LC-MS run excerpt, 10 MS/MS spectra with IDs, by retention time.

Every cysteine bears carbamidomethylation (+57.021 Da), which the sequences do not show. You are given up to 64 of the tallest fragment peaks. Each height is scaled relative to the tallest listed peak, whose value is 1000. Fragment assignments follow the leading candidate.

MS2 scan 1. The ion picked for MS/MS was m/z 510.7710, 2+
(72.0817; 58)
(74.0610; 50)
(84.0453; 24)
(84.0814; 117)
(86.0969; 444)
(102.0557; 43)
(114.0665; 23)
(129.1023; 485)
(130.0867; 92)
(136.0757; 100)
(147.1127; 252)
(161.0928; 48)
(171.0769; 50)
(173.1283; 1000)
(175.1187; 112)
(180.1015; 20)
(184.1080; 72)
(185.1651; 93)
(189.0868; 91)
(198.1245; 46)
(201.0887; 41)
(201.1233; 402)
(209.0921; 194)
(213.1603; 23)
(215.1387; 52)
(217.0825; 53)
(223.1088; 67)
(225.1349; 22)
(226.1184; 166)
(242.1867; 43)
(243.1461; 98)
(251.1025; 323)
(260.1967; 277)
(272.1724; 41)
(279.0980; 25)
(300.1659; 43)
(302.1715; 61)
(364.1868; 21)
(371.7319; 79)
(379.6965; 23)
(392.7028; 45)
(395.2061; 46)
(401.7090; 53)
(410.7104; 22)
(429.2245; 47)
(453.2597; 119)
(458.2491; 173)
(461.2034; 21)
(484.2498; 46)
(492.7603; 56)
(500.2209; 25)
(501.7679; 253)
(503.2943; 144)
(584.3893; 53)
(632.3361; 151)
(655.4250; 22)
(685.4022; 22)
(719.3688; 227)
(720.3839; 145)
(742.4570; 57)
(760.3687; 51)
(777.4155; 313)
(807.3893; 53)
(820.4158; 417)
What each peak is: y1 = 175.1187; y4 = 503.2943; y5 = 632.3361; y6 = 719.3688; y7 = 820.4158; y7++ = 410.7104; b2 = 201.1233; b3 = 302.1715; y4-H2O++ = 243.1461; y7-H2O++ = 401.7090; y8-H2O++ = 458.2491; a2 = 173.1283; precursor-H2O++ = 501.7679; internal-TS-CO = 161.0928; internal-TS-H2O = 171.0769; internal-TS = 189.0868; internal-LT = 215.1387; internal-SE = 217.0825; imm(T) = 74.0610; imm(E-H2O) = 84.0453; imm(L/I) = 86.0969; imm(E) = 102.0557
Putative peptide: SLTSESQLR (99%)
Modified residues: none
Protein match: Mitochondrial enolase superfamily member 1 (PSYICH_LOCUS1405, A0A9P0G2T3)
Residues whose order the peaks leave open: S1-L2, S6-L8

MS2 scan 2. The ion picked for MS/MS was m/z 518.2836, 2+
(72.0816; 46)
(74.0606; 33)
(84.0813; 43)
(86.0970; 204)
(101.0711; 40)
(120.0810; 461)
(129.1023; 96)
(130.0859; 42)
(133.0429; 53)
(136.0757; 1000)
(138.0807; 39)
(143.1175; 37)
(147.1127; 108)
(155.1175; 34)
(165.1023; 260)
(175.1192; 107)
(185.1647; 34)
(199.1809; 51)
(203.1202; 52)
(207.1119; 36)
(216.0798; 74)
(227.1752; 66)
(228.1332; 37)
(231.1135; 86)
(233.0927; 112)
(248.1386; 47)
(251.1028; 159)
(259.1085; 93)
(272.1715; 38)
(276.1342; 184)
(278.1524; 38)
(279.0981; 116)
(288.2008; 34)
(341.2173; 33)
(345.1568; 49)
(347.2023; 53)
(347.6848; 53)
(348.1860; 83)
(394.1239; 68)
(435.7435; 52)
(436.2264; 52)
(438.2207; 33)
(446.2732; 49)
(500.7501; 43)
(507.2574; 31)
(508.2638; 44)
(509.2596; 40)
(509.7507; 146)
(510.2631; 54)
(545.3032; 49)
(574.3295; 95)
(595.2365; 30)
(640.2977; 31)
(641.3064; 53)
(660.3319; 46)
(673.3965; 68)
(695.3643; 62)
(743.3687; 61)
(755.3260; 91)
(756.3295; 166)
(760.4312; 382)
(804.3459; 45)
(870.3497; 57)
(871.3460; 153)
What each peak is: y1 = 175.1192; y3 = 347.2023; y4 = 446.2732; y5 = 574.3295; y6 = 673.3965; y7 = 760.4312; b2 = 276.1342; y8-H2O++ = 435.7435; b2-NH3 = 259.1085; b3-H2O = 345.1568; a2 = 248.1386; imm(V) = 72.0816; imm(T) = 74.0606; imm(Q) = 101.0711; imm(F) = 120.0810
Putative peptide: FQSVQVTAR (99%)
Modified residues: none
Protein match: KASH domain-containing protein (PSYICH_LOCUS12718, A0A9P0D983)
Residues whose order the peaks leave open: F1-Q2, T7-A8

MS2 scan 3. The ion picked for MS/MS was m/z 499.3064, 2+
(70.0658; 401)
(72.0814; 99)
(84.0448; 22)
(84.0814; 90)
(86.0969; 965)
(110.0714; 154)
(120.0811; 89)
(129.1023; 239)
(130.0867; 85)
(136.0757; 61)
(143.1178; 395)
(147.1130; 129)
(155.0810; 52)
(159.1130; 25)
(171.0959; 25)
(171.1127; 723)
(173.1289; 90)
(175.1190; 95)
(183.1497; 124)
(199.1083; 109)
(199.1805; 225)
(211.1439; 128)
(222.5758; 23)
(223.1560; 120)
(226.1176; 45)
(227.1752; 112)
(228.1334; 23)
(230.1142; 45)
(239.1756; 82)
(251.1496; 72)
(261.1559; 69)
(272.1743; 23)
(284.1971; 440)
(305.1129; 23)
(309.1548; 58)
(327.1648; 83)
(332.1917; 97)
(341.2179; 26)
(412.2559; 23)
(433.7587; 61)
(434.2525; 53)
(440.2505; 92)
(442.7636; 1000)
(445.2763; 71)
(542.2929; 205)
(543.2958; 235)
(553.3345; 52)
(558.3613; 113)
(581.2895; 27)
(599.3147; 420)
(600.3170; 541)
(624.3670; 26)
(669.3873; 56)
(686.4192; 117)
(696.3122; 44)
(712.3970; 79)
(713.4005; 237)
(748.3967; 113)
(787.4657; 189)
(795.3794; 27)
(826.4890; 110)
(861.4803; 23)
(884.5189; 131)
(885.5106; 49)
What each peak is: y1 = 147.1130; y2 = 261.1559; y3 = 332.1917; y4 = 445.2763; y5 = 558.3613; y6 = 686.4192; y7 = 787.4657; y8 = 884.5189; y8++ = 442.7636; b2 = 211.1439; b4 = 440.2505; b5 = 553.3345; y1-H2O = 129.1023; y1-NH3 = 130.0867; y6-NH3 = 669.3873; y8-H2O++ = 433.7587; y8-NH3++ = 434.2525; a2 = 183.1497; a3 = 284.1971; a4 = 412.2559; internal-PT-CO = 171.1127; internal-PT = 199.1083; internal-IL-CO = 199.1805; internal-IL = 227.1752; internal-TQ = 230.1142; internal-PTQ-H2O = 309.1548; internal-PTQ = 327.1648; internal-PTQILA = 624.3670; imm(P) = 70.0658; imm(Q-NH3) = 84.0448; imm(K-NH3) = 84.0814; imm(L/I) = 86.0969
Putative peptide: IPTQILANK (99%)
Modified residues: none
Protein match: RCC1-like domain-containing protein (PSYICH_LOCUS13160, A0A9P0DBI9)
Residues whose order the peaks leave open: none

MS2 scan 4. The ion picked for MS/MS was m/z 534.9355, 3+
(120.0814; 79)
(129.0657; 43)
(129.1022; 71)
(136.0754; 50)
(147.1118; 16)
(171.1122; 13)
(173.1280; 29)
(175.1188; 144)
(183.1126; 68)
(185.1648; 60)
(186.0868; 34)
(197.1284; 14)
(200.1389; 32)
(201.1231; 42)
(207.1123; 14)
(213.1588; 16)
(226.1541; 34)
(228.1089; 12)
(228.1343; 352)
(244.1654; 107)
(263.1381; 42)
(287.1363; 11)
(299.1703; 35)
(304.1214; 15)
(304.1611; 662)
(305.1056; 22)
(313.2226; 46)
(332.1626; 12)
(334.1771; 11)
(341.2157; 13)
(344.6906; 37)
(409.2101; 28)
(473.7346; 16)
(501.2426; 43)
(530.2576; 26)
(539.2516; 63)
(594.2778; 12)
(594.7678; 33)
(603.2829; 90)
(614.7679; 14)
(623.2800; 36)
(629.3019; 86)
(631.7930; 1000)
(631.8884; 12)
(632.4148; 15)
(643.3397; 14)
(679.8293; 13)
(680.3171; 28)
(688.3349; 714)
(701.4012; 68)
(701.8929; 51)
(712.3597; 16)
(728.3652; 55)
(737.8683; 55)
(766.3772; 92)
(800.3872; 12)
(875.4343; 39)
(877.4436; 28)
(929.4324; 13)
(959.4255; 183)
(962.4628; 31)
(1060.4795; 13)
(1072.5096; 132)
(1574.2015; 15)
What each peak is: y1 = 175.1188; y2 = 304.1611; y5++ = 344.6906; y6++ = 409.2101; y7++ = 473.7346; y8++ = 539.2516; y9++ = 603.2829; y10++ = 631.7930; y11++ = 688.3349; y12++ = 737.8683; y13++ = 766.3772; b2 = 129.0657; b3 = 228.1343; b4 = 341.2157; y2-NH3 = 287.1363; y6-NH3 = 800.3872; y7-NH3 = 929.4324; y8-NH3 = 1060.4795; y9-H2O++ = 594.2778; y9-NH3++ = 594.7678; y10-NH3++ = 623.2800; a3 = 200.1389; a4 = 313.2226; internal-LG = 171.1122; internal-VL-CO = 185.1648; internal-GQ = 186.0868; internal-VL = 213.1588; internal-LGQ = 299.1703
Putative peptide: AGVLGQMEELRDER (99%)
Modified residues: none
Protein match: Myosin heavy chain, muscle (PSYICH_LOCUS1747, A0A9P0CBR1)
Residues whose order the peaks leave open: L10-D12

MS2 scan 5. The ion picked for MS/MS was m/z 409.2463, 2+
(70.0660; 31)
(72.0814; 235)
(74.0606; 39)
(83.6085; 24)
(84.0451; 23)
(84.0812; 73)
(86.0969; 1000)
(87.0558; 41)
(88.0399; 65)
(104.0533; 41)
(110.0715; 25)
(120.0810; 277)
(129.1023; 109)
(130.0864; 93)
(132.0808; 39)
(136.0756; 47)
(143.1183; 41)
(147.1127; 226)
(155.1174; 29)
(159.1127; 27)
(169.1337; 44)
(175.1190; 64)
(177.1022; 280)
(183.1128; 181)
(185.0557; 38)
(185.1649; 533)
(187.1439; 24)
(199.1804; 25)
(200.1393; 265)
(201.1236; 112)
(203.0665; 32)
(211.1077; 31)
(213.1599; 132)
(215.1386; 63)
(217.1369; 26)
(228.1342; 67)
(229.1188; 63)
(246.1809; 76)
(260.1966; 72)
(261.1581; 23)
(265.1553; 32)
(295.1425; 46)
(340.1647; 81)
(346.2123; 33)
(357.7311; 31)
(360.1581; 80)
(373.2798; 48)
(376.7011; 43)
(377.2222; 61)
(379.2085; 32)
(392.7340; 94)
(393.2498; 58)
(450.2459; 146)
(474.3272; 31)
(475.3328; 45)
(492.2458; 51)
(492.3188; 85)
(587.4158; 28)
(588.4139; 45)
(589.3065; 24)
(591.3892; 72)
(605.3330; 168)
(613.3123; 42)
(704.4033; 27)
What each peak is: y1 = 147.1127; y2 = 246.1809; y3 = 377.2222; y4 = 492.2458; y5 = 605.3330; y6 = 704.4033; b2 = 213.1599; y1-H2O = 129.1023; y1-NH3 = 130.0864; a2 = 185.1649; internal-ID-CO = 201.1236; internal-ID = 229.1188; internal-IDM = 360.1581; imm(V) = 72.0814; imm(K-NH3) = 84.0812; imm(L/I) = 86.0969; imm(D) = 88.0399; imm(M) = 104.0533
Putative peptide: LVIDMVK (99%)
Modified residues: none
Protein match: Uroporphyrinogen decarboxylase (PSYICH_LOCUS4546, A0A9P0CQX9)
Residues whose order the peaks leave open: none

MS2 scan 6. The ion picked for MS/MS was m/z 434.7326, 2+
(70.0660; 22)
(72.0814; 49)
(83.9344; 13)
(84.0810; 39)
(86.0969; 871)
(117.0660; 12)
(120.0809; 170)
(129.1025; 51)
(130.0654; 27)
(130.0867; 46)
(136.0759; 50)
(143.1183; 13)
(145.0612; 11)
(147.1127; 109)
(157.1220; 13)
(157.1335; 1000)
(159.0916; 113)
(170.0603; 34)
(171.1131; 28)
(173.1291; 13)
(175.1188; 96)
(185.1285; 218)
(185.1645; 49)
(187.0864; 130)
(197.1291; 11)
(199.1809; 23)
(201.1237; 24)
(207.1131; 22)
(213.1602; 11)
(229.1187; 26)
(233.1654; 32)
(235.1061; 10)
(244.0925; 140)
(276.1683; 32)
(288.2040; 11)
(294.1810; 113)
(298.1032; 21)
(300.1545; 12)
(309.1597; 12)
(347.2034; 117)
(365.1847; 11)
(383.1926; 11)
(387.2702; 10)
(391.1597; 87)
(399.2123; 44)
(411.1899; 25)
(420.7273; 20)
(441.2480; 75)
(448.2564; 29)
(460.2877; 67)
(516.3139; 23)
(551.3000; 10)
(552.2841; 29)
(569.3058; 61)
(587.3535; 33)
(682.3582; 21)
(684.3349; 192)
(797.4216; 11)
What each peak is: y1 = 147.1127; y2 = 294.1810; y3 = 441.2480; y4 = 569.3058; y5 = 684.3349; y6 = 797.4216; y6++ = 399.2123; b2 = 185.1285; b3 = 300.1545; y1-H2O = 129.1025; y1-NH3 = 130.0867; y2-H2O = 276.1683; y4-H2O = 551.3000; y4-NH3 = 552.2841; b4-NH3 = 411.1899; a2 = 157.1335; internal-LD-CO = 201.1237; internal-LD = 229.1187; internal-DQ = 244.0925; internal-DQF = 391.1597; imm(K-NH3) = 84.0810; imm(L/I) = 86.0969; imm(F) = 120.0809
Putative peptide: ALDQFFK (99%)
Modified residues: none
Protein match: AB hydrolase-1 domain-containing protein (PSYICH_LOCUS15651, A0A9P0D7Y3)
Residues whose order the peaks leave open: none

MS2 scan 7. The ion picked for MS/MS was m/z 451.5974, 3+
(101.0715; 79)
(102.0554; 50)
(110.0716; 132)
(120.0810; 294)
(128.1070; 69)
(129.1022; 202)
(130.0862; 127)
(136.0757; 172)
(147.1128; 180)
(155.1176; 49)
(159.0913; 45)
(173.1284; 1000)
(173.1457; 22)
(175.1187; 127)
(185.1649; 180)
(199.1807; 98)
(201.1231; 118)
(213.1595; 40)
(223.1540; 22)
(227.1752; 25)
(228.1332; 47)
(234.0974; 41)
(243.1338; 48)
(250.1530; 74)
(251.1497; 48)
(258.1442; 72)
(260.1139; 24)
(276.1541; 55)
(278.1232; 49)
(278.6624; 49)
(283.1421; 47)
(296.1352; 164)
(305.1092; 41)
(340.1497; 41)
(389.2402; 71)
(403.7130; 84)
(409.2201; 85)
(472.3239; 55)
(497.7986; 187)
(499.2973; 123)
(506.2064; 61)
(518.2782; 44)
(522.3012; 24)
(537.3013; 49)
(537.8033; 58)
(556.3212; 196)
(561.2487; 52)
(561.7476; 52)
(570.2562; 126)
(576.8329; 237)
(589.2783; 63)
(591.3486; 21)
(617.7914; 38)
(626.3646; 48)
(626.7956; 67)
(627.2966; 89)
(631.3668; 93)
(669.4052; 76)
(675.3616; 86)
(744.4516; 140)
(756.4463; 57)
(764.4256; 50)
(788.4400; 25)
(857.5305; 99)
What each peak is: y1 = 147.1128; y2 = 276.1541; y3 = 389.2402; y4 = 518.2782; y5 = 631.3668; y6 = 744.4516; y7 = 857.5305; y8++ = 497.7986; y10++ = 576.8329; y11++ = 626.3646; b2 = 201.1231; b3 = 258.1442; y1-H2O = 129.1022; y1-NH3 = 130.0862; a2 = 173.1284; internal-LL-CO = 199.1807; internal-HL-CO = 223.1540; internal-LL = 227.1752; internal-LE = 243.1338; internal-HL = 251.1497; internal-GTH-H2O = 278.1232; internal-GTH = 296.1352; internal-GTHL = 409.2201; imm(E) = 102.0554; imm(H) = 110.0716
Putative peptide: TVGTHLLLELEK (99%)
Modified residues: none
Protein match: Alanine--glyoxylate aminotransferase 2, mitochondrial (PSYICH_LOCUS6162, A0A9P0CSQ7)
Residues whose order the peaks leave open: none

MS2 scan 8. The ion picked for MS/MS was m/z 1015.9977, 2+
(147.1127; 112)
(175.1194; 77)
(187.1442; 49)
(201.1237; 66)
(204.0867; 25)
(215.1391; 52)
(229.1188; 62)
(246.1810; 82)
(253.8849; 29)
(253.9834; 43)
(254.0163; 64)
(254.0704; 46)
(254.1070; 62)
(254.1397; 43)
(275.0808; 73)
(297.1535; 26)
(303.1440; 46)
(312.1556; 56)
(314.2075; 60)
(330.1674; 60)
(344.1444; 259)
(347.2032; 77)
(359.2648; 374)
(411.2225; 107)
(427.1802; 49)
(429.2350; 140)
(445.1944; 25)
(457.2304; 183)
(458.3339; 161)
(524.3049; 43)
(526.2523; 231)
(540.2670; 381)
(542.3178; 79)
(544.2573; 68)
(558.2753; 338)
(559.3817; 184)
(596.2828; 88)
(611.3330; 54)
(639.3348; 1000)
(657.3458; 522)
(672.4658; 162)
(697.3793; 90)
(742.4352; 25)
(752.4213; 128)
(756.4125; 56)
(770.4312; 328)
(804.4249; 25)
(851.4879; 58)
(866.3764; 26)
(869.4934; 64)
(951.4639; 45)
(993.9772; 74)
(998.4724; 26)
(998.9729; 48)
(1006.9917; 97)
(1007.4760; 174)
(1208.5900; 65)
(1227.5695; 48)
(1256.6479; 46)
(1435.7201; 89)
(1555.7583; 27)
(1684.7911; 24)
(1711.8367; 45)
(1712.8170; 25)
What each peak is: y1 = 175.1194; y3 = 347.2032; y7 = 804.4249; y10 = 1208.5900; y12 = 1435.7201; y14 = 1711.8367; b4 = 596.2828; b9 = 1227.5695; b12 = 1555.7583; b13 = 1684.7911; b2-NH3 = 303.1440; precursor-H2O++ = 1006.9917; precursor-NH3++ = 1007.4760
Putative peptide: YRFENLFQEVTQEATR (90%)
Modified residues: none
Protein match: Obscurin (PSYICH_LOCUS8494, A0A9P0GFX6)
Residues whose order the peaks leave open: Y1-R2, F3-E4, N5-L6, F7-E9, V10-Q12, A14-T15

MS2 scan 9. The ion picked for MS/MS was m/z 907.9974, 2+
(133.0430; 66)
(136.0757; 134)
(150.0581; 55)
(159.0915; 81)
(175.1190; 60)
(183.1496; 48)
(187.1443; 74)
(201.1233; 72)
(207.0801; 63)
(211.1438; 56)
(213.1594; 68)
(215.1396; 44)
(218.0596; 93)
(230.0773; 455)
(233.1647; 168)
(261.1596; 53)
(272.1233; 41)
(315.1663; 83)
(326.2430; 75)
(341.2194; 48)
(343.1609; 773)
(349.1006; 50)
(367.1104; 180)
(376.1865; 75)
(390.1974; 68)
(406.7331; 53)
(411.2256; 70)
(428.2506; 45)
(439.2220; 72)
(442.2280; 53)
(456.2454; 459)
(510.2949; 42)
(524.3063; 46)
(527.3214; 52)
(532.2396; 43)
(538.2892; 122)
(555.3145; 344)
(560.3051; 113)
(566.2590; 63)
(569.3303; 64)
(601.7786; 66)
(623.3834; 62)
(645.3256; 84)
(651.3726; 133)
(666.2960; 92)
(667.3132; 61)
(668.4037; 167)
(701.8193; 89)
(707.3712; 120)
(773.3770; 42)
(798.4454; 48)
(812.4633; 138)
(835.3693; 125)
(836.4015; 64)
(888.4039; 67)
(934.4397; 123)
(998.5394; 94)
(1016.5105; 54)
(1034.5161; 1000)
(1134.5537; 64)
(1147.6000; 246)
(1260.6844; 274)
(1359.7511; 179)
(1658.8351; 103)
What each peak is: y3 = 390.1974; y5 = 560.3051; y6 = 707.3712; y9 = 1034.5161; y10 = 1147.6000; y11 = 1260.6844; y12 = 1359.7511; b2 = 230.0773; b3 = 343.1609; b4 = 456.2454; b5 = 555.3145; b6 = 668.4037; y9-H2O = 1016.5105; b4-NH3 = 439.2220; b5-NH3 = 538.2892; b6-NH3 = 651.3726; a3 = 315.1663; a4 = 428.2506; a5 = 527.3214; internal-IP-CO = 183.1496; internal-IP = 211.1438; internal-LV = 213.1594; internal-LLV = 326.2430; internal-NLL = 341.2194; internal-PTEFG = 532.2396; internal-PTEFGI = 645.3256
Putative peptide: DNLLVLIPTEFGIQDK (99%)
Modified residues: none
Protein match: DUF8206 domain-containing protein (PSYICH_LOCUS11019, A0A9P0CYN2)
Residues whose order the peaks leave open: D1-N2, P8-E10, G12-I13, Q14-K16

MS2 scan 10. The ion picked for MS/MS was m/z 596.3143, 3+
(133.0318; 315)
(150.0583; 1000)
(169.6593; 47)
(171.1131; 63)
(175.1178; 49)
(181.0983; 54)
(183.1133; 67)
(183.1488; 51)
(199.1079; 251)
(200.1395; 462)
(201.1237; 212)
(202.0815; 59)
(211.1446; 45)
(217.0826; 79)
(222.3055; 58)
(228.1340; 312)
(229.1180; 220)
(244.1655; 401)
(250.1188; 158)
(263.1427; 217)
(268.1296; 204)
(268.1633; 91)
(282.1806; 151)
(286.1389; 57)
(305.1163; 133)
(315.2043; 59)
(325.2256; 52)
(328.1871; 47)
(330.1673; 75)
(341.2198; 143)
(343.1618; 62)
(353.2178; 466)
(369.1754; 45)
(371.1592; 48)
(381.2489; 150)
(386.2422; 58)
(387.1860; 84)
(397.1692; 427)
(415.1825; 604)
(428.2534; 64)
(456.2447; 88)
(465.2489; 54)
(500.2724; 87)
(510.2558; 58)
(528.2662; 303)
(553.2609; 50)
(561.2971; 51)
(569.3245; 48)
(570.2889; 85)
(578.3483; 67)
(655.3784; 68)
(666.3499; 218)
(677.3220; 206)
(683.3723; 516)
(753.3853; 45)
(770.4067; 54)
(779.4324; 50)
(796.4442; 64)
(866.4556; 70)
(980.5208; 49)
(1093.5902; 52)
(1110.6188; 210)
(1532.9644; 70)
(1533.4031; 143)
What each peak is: y1 = 150.0583; y2 = 263.1427; y6 = 677.3220; b2 = 228.1340; b3 = 341.2198; b4 = 456.2447; b5 = 570.2889; b6 = 683.3723; b10 = 1110.6188; b5-NH3 = 553.2609; b6-NH3 = 666.3499; b7-NH3 = 779.4324; b8-NH3 = 866.4556; b10-NH3 = 1093.5902; a2 = 200.1395; a4 = 428.2534; a6 = 655.3784; internal-PTS-H2O = 268.1296; internal-PTS = 286.1389; internal-SEI = 330.1673; internal-LDN = 343.1618; internal-PTSE = 415.1825; internal-PTSEI = 528.2662
Putative peptide: NLLDNILSNIPTSEIM (99%)
Modified residues: none
Protein match: Hemolymph juvenile hormone binding protein (PSYICH_LOCUS113, A0A9P0CGA9)
Residues whose order the peaks leave open: N1-L2, L7-I10, P11-E14

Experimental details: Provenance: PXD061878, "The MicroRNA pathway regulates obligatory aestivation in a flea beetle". This sample is of Psylliodes chrysocephalus origin. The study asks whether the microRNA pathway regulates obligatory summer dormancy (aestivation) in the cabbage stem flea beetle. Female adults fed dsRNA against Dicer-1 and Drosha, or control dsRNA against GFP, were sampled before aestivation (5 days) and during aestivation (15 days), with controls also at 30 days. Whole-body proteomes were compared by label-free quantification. Sample details: material: whole body, adult females (pool of 4). Digestion: trypsin. Peptides were fragmented with HCD and the spectra were recorded on Q Exactive.